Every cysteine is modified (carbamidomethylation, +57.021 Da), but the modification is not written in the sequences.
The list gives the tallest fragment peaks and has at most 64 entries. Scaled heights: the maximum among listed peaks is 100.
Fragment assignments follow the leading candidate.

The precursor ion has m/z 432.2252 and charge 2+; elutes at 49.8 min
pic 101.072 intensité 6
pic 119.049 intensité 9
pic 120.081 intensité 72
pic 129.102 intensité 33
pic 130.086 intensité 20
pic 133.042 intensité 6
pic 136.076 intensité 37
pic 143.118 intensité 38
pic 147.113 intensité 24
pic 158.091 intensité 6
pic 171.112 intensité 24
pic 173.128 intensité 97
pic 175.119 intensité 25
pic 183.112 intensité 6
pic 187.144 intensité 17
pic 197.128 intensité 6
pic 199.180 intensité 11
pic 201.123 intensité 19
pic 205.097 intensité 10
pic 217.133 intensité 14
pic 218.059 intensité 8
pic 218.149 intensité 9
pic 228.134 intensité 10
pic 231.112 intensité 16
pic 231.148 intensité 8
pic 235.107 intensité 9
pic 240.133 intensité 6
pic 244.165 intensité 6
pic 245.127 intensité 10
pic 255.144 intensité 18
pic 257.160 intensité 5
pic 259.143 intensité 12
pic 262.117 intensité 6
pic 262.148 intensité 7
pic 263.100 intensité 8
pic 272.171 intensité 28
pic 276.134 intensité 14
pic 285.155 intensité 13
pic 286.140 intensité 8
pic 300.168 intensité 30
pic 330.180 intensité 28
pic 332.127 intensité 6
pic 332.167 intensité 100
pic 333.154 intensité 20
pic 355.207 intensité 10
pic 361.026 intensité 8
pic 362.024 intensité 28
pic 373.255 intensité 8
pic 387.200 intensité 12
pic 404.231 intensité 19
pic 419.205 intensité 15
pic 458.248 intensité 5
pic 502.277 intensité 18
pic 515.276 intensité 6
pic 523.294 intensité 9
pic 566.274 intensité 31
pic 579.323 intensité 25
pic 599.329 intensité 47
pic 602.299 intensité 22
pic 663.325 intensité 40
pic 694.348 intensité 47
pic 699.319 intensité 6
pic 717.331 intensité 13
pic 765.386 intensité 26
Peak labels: 120.081 immonium F | 158.091 y(1)-NH3+ | 173.128 a(2)+ | 175.119 y(1)+ | 183.112 b(2)-H2O+ | 201.123 b(2)+ | 255.144 y(2)-NH3+ | 272.171 y(2)+ | 300.168 y(5)-CH4SO++ | 332.167 y(5)++ | 355.207 y(3)-CH4SO+ | 419.205 y(3)+ | 502.277 y(4)-CH4SO+ | 566.274 y(4)+ | 599.329 y(5)-CH4SO+ | 663.325 y(5)+
Sequences that fit:
1. SIPFM[Oxidation]PR	firm
PTMs: oxidation on M5 | Precursor error: -1.5 ppm | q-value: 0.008 | Neutral mass: 862.436 Da

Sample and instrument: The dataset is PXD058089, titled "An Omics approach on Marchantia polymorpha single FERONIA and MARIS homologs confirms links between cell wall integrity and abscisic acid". Organism of origin: Marchantia polymorpha. For digestion, trypsin was used. Fragmentation: HCD; instrument: Q Exactive Plus.